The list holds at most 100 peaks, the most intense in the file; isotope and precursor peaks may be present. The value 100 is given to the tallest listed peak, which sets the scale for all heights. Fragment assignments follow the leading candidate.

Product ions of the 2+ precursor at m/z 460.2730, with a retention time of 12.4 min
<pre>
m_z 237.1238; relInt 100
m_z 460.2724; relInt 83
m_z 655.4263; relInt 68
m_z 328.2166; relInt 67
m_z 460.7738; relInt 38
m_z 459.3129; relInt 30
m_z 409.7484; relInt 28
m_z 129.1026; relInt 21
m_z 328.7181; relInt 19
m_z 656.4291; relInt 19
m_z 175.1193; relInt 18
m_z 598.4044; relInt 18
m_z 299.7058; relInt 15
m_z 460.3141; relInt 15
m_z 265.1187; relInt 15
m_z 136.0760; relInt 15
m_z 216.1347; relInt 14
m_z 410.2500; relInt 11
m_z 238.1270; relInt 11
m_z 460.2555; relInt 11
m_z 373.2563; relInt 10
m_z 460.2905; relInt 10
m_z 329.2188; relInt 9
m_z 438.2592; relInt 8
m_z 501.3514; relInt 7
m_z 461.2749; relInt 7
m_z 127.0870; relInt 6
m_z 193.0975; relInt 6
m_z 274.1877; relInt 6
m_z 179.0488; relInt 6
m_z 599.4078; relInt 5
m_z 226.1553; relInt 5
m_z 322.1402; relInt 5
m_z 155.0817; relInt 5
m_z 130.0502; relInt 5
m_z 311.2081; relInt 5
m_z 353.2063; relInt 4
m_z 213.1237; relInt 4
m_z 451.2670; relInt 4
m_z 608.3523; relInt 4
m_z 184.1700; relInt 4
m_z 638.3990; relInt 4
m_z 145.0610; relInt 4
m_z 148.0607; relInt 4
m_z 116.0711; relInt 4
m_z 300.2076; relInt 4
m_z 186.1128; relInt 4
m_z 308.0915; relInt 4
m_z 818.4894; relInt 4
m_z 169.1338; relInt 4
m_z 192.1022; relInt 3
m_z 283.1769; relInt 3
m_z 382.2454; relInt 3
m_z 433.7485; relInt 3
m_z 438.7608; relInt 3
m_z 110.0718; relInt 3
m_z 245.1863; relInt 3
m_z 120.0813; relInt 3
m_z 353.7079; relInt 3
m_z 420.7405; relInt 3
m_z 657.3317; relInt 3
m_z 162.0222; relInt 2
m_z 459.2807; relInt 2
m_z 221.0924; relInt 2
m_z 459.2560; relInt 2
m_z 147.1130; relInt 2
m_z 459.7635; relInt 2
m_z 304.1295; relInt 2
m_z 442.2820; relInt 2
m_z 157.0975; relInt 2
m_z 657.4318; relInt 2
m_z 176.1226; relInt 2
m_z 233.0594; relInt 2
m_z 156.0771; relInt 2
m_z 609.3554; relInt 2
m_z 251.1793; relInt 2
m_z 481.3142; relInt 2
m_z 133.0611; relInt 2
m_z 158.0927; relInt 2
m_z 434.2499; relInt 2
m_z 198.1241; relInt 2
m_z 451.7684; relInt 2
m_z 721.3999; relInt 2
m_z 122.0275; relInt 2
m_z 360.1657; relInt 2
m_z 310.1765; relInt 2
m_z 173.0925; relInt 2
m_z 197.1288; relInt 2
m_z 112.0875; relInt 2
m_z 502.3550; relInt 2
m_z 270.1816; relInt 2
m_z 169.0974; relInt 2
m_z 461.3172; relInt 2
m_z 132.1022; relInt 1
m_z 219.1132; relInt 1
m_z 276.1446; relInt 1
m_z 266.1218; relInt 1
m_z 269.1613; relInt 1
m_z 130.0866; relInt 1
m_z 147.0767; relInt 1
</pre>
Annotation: 237.1238 = a2 | 460.2724 = precursor^2 | 655.4263 = y6 | 328.2166 = y6^2 | 460.7738 = precursor^2 iso1 | 409.7484 = y7^2 | 328.7181 = y6^2 iso1 | 656.4291 = y6 iso1 | 175.1193 = y1 | 598.4044 = y5 | 299.7058 = y5^2 | 265.1187 = b2 | 136.0760 = imm. Y | 410.2500 = y7^2 iso1 | 238.1270 = a2 iso1 | 373.2563 = y3 | 329.2188 = y6^2 iso2 | 501.3514 = y4 | 461.2749 = precursor^2 iso2 | 127.0870 = internal-GP-28 | 193.0975 = internal-YG-28 | 274.1877 = y2 | 599.4078 = y5 iso1 | 226.1553 = internal-PK | 322.1402 = b3 | 155.0817 = internal-GP | 451.2670 = precursor-18^2 | 638.3990 = y6-17 | 300.2076 = y5^2 iso1 | 818.4894 = y7 | 283.1769 = internal-GPK | 382.2454 = internal-GPKV | 221.0924 = internal-YG | 304.1295 = b3-18 | 657.4318 = y6 iso2 | 176.1226 = y1 iso1 | 251.1793 = y4^2 | 158.0927 = y1-17 | 451.7684 = precursor-18^2 iso1 | 112.0875 = imm. R-17 | 502.3550 = y4 iso1 | 266.1218 = b2 iso1
Proposed peptide: TYGPKVVR
Probability correct: 99%
Mods: none; Backbone bonds with an ion: 7 of 7; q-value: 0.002; Species: Mus musculus; Residues whose order the peaks leave open: none

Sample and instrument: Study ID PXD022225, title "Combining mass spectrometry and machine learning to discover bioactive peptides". The sample analysed here came from Mus musculus. Sample conditions: material: liver; strain: C57BL/KS; genotype: Lepr db/+; health: lean control; time: age 15 weeks. No enzymatic digestion preceded the measurement of these peptides. Tandem mass spectra were obtained by HCD.